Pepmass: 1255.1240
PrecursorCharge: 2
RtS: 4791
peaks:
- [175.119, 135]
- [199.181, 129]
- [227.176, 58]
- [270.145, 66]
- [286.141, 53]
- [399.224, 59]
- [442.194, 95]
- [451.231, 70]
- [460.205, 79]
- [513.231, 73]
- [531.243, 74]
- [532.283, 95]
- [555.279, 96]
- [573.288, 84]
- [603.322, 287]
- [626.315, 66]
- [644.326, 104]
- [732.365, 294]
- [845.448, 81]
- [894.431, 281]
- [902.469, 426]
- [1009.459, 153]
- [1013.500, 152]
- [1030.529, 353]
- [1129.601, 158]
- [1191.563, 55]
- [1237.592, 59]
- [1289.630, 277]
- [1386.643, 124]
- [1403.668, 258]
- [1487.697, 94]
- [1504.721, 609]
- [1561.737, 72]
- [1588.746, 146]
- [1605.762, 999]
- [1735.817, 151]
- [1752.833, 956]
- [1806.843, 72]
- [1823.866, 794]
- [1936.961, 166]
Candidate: LIGDSSLAFTTNC[Carbamidomethyl]VQGIEANKDR
Chance of being right: 99%
Chemical formula: C105H173N31O38S
Precursor error: +2.2 ppm
Matched intensity: 85%
Backbone bonds with an ion: 17 of 22
Source protein: Fumarase C C-terminal domain-containing protein (g.31437, A0A1B6FWX4)
Observed mass: 2508.233 Da
Assignments: 175.12 (y1); 199.18 (a2); 227.18 (b2); 286.14 (IGD internal); 399.22 (b4); 532.28 (y4); 555.28 (b6-18); 573.29 (b6); 603.32 (y5); 732.37 (y6); 845.45 (y7); 902.47 (y8); 1013.50 (y9-17); 1030.53 (y9); 1129.60 (y10); 1289.63 (y11); 1386.64 (y12-17); 1403.67 (y12); 1487.70 (y13-17); 1504.72 (y13); 1588.75 (y14-17); 1605.76 (y14); 1735.82 (y15-17); 1752.83 (y15); 1806.84 (y16-17); 1823.87 (y16); 1936.96 (y17)

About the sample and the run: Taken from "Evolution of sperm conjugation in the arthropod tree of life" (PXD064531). The proteins underwent trypsin digestion. Acquired on Orbitrap Fusion Lumos.